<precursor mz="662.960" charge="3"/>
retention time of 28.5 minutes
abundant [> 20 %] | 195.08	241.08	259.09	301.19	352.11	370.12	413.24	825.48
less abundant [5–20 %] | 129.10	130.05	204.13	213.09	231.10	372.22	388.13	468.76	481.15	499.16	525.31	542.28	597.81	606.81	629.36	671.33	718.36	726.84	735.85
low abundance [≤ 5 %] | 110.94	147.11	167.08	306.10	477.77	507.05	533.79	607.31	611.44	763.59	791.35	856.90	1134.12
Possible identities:
1. EEEEEEEEEPVKEAPGK, very high, 99%
Molecular formula: C82H127N19O38; Explained intensity: 75%; Protein match: Nucleolin (NCL, P19338); Precursor neutral mass: 1985.858 Da
Fragment assignments:
147.11,y1
204.13,y2
301.19,y3
372.22,y4
629.36,y6
825.48,y8
413.24,y8++
477.77,y9++
542.28,y10++
606.81,y11++
671.33,y12++
735.85,y13++
259.09,b2
388.13,b3
129.10,y1-H2O
468.76,y9-H2O++
597.81,y11-H2O++
726.84,y13-H2O++
241.08,b2-H2O
370.12,b3-H2O
499.16,b4-H2O
231.10,a2

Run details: The sample is from Homo sapiens. MS/MS fragmentation: HCD.